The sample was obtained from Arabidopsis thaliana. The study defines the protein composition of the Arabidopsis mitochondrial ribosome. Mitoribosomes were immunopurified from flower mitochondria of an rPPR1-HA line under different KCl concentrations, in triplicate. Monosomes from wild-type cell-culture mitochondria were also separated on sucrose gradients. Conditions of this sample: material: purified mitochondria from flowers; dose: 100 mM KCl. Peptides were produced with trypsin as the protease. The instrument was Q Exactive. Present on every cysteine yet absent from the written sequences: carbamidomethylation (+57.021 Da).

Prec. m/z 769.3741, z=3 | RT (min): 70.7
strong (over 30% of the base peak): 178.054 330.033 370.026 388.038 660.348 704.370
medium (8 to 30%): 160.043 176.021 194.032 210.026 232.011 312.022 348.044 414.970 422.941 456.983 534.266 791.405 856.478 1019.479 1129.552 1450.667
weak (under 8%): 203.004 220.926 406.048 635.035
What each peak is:
534.266 → y5+
704.370 → y7+
791.405 → y8+
1019.479 → y10+
1450.667 → y15+
660.348 → b5+
856.478 → b7+
1129.552 → b10+
Possible peptides:
1. FREQVPVSGESANNSGLSNTGR (highly likely, 90%)
PTMs: none
Chemical formula: C94H152N32O36
Error: -1.8 ppm
Explained intensity: 25%
Bonds covered: 7 of 21
Protein's organism: Arabidopsis thaliana
Neutral mass: 2305.100 Da